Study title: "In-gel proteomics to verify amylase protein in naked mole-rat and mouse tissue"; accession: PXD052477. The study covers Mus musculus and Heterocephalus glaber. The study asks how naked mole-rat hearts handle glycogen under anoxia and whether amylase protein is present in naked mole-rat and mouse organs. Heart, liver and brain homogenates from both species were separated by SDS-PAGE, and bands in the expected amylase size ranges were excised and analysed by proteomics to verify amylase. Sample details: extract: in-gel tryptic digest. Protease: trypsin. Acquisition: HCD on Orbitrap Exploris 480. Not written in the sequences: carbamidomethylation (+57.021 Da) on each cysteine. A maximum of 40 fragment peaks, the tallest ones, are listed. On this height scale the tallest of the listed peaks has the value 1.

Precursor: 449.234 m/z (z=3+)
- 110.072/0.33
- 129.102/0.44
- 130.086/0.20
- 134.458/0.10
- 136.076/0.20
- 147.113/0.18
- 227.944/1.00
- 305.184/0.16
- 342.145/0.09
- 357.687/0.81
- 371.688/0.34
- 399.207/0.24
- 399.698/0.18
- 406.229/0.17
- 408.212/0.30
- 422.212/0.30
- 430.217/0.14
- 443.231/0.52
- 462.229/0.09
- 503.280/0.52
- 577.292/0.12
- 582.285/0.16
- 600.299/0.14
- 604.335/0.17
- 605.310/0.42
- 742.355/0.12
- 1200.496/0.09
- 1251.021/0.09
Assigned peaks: [(147.11, "y1 +K"), (305.18, "y3 +GT"), (406.23, "y4 +T"), (604.34, "y6 +TP"), (605.31, "b5"), (371.69, "b6++ +H"), (422.21, "b7++ +T"), (600.30, "b11++"), (129.10, "y1-H2O"), (130.09, "y1-NH3"), (462.23, "b8-NH3++"), (443.23, "p-H2O+++"), (110.07, "immonium H"), (136.08, "immonium Y")]
Candidate: YGRVEHTPTGTK
Probability: 99%
Molecular formula: C58H92N18O19
Calculated monoisotopic mass: 1344.6786 Da
Cleavages seen: 6 of 11
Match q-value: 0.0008
Precursor neutral mass: 1344.680 Da